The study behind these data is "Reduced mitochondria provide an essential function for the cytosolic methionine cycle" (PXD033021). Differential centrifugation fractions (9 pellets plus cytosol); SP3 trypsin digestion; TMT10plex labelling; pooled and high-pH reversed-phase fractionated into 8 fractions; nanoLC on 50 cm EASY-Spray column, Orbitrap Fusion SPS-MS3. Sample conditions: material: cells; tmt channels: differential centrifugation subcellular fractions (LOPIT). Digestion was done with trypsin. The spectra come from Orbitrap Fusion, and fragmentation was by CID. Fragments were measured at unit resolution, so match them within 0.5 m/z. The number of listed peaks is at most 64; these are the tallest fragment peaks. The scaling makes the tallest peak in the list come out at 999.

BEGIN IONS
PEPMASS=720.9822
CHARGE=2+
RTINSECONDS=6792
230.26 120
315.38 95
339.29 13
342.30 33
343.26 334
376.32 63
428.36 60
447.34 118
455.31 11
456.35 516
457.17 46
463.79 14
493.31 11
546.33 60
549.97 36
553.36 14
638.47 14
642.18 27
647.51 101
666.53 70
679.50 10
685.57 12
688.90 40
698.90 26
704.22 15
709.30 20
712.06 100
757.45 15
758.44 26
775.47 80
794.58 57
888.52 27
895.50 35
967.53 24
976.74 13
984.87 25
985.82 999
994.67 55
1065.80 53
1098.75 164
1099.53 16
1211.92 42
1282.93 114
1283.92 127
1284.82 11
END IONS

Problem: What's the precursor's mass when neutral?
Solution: By the relation M = (m/z − 1.00728) × 2, M is 1439.950 Da.

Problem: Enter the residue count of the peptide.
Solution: 9 residues long.

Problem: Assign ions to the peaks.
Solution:
* 376.32 = y1
* 447.34 = y2
* 546.33 = y3
* 647.51 = y4
* 775.47 = y5
* 888.52 = y6
* 985.82 = y7
* 1098.75 = y8
* 549.97 = y8^2
* 343.26 = b1
* 456.35 = b2
* 666.53 = b4
* 794.58 = b5
* 895.50 = b6
* 994.67 = b7
* 1065.80 = b8
* 758.44 = y5-NH3
* 967.53 = y7-H2O
* 428.36 = a2
* 315.38 = a1 or y4-H2O^2
* 712.06 = prec-H2O^2
* 457.17 = b2 isotope

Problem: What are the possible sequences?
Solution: (+229.16)-LLPIQTVAK(+229.16) (0.99)

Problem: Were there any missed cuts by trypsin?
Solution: No missed sites.

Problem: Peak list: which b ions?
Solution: b1, b2, b4, b5, b6, b7 and b8.

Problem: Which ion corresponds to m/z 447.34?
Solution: The signal at m/z 447.34 is annotated y2: the last 2 residues (AK), charge 1+.

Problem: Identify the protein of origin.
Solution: formate--tetrahydrofolate ligase (PAPYR_5119, A0ABQ8ULD5), residues 26 to 34.